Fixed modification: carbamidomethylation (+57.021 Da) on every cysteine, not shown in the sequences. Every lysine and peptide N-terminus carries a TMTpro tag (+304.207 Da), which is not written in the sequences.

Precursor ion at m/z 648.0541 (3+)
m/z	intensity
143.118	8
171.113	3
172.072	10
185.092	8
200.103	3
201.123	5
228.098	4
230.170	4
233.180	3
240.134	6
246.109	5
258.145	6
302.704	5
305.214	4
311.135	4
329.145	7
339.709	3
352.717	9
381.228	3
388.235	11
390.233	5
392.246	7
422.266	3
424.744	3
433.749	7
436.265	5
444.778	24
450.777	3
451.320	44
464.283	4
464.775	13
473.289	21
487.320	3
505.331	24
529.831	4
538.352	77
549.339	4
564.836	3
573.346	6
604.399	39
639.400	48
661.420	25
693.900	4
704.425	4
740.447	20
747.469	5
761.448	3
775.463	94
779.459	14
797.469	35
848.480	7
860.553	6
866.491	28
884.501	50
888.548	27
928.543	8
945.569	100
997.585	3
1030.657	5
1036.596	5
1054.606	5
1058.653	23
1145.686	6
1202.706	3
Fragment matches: {"451.320": "y1 +K", "538.352": "y2 +S", "639.400": "y3 +T", "740.447": "y4 +T", "797.469": "y5 +G", "884.501": "y6 +S", "997.585": "y7 +I", "1054.606": "y8 +G", "392.246": "b1 +S", "505.331": "b2 +L", "604.399": "b3 +V", "661.420": "b4 +G", "775.463": "b5 +N", "888.548": "b6 +L", "945.569": "b7 +G", "1058.653": "b8 +I", "1145.686": "b9 +S", "1202.706": "b10 +G", "779.459": "y5-18", "390.233": "y5-18^2+", "866.491": "y6-18", "433.749": "y6-18^2+", "1036.596": "y8-18", "487.320": "b2-18", "928.543": "b7-17", "747.469": "a5", "860.553": "a6", "1030.657": "a8", "143.118": "internal LG-28", "171.113": "internal LG", "172.072": "internal GN", "201.123": "internal IS", "228.098": "internal SGT-18", "240.134": "internal GIS-18", "246.109": "internal SGT", "258.145": "internal GIS", "305.214": "intact tag"}
Suggested sequence: SLVGNLGISGTTSK
Probability: 0.99
Elemental formula: C72[13C]14H150N18[15N]4O27
Calculated monoisotopic mass: 1941.1392 Da
Cleavages seen: 13 of 13
Organism: Mus musculus
Precursor neutral mass: 1941.140 Da
Specificity: one end was not made by the enzyme
Order taken from the database: none

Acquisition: This one is from Mus musculus. Recorded for this sample: extract: streptavidin-enriched biotinylated proteins; fraction: fraction 11. Peptides were generated by digestion with trypsin. For these spectra the fragmentation method was HCD.